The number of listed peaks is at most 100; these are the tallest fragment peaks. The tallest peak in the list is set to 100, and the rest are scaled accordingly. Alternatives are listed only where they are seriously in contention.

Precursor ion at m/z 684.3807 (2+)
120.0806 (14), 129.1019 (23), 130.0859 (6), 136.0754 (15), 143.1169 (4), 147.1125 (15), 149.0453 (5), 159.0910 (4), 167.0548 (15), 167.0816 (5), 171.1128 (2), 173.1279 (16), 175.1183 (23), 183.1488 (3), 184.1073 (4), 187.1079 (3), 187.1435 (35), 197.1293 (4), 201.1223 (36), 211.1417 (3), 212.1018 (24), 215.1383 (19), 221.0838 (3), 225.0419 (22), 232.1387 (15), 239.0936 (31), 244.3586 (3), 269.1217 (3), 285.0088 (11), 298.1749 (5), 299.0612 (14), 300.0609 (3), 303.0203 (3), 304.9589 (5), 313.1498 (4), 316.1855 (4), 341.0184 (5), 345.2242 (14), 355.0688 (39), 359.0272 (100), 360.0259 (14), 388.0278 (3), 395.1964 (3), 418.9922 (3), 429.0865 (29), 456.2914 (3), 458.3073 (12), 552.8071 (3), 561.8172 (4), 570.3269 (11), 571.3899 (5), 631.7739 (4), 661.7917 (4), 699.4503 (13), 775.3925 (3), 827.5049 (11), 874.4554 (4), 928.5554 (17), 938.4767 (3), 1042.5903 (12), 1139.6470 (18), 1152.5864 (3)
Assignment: DIPNTQQIIIGR
Certainty: 0.99
Modifications: none; Molecular formula: C59H102N18O19; Calculated monoisotopic mass: 1366.7569 Da; Error: -7.3 ppm; Backbone bonds with an ion: 10 of 11; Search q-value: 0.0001; Source protein: Kinesin-like protein KIF27 (Kif27, Q7M6Z4); Residues: 30-41; Observed mass: 1366.747 Da; Order not fixed by the main ion series: D1-I2
Peaks accounted for: 175.12 is y1 | 232.14 is y2 | 345.22 is y3 | 458.31 is y4 | 571.39 is y5 | 699.45 is y6 | 827.50 is y7 | 928.56 is y8 | 1042.59 is y9 | 1139.65 is y10 | 570.33 is y10++ | 561.82 is y10-NH3++ | 201.12 is a2 | 298.17 is a3 | 313.15 is int(PNT)

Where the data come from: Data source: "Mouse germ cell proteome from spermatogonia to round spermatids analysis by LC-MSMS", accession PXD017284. The sample originates from Mus musculus. Sample conditions: material: male germ cells; fraction: fraction 3. The digest was prepared with trypsin. For these measurements the instrument was Q Exactive HF and fragmentation was done by HCD.